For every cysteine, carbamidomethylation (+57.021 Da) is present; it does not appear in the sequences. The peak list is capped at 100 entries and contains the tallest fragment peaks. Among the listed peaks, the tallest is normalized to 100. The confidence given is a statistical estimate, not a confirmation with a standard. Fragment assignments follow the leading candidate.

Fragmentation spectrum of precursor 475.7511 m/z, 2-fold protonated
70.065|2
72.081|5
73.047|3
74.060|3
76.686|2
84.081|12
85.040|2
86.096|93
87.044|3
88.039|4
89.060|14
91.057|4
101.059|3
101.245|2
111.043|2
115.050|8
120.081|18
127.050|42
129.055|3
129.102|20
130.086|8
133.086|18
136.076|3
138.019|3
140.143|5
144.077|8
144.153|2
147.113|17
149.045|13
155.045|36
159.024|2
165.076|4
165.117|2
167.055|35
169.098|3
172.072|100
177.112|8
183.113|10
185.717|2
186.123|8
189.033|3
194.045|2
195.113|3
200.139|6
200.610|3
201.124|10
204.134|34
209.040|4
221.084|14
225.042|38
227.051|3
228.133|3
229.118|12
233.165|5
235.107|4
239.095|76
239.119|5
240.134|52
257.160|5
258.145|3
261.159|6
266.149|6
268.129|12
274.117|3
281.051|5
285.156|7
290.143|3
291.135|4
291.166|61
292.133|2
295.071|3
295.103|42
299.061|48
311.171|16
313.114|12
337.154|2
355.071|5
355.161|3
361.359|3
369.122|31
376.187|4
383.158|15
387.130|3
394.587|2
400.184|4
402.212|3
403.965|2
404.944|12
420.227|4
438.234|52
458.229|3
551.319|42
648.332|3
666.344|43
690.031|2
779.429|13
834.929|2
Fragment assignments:
ion	m/z
y1 +K	147.113
y2 +G	204.134
y3 +S	291.166
y4 +F	438.234
y5 +I	551.319
y6 +D	666.344
y7 +L	779.429
b2 +GN	172.072
b3 +L	285.156
b4 +D	400.184
y1-H2O	129.102
y1-NH3	130.086
y2-H2O	186.123
y4-H2O	420.227
y6-H2O	648.332
b2-NH3	155.045
b3-NH3	268.129
b4-NH3	383.158
a2	144.077
a3	257.160
int NL-CO	200.139
int LD-CO	201.124
int NL	228.133
int LD	229.118
int IF-CO	233.165
int FS	235.107
int IF	261.159
int DIF	376.187
K-NH3 immonium	84.081
L/I immonium	86.096
D immonium	88.039
F immonium	120.081
First choice: GNLDIFSGK
Probability: 0.99
Modifications: none
Theoretical neutral mass: 949.4869 Da
Cleavages seen: 7 of 8
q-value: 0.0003
Observed mass: 949.488 Da
Residues whose order the peaks leave open: G1-N2

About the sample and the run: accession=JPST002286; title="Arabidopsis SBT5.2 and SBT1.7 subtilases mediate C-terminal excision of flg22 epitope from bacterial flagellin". Apoplastic fluid or o-chlorophenol-extracted culture medium proteins (or gel pieces) reduced with TCEP, alkylated, Lys-C/trypsin digested, C18 desalted; flagellin digests extracted without trypsin. Nano-LC C18, Q Exactive DDA, HCD top10. Sample details: organism: Arabidopsis thaliana; strain: Columbia; material: native 2D gel piece of submerged culture medium; genotype: wild type; medium: B5 liquid medium with 1% sucrose; extract: in-gel Lys-C/trypsin digest. The proteins were cleaved with trypsin. Tandem mass spectra were obtained on Q Exactive by means of HCD fragmentation.